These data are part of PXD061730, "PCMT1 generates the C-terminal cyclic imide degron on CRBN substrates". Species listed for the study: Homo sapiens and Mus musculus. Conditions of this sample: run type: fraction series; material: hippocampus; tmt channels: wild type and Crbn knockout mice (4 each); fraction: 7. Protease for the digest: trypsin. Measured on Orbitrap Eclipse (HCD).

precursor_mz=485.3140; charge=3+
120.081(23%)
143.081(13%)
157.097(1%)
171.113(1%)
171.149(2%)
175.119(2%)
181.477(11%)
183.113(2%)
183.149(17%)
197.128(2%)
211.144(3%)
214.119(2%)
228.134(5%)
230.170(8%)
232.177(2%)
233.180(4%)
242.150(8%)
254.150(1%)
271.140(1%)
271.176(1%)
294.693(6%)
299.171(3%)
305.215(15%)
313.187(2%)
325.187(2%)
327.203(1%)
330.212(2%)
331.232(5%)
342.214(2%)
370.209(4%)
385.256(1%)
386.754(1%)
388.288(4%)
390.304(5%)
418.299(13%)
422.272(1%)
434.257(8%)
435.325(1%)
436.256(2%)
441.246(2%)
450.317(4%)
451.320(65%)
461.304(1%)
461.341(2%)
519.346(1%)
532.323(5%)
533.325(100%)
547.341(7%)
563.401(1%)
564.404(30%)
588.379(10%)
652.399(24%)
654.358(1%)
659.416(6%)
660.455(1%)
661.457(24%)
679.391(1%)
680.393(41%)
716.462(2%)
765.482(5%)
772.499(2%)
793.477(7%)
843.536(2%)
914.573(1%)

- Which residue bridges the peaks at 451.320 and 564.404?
  Between the peaks lies a gap of 113.084, matching leucine or isoleucine (L/I), for which the residue mass is 113.084.

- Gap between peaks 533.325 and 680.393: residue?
  Measured gap 147.068 versus residue mass 147.068: a match to phenylalanine (F).

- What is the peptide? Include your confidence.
  - (tmtpro)-LDFLPLK(tmtpro)	firm, 98%

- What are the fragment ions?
  y1 451.32, y2 564.40, y3 661.46, y3++ 331.23, y5++ 461.30, b1 418.30, b2 533.33, b3 680.39, b4 793.48, a1 390.30, a3 652.40, a4 765.48, int. LP-CO 183.15, int. LP 211.14, imm. F 120.08, tag ion 305.22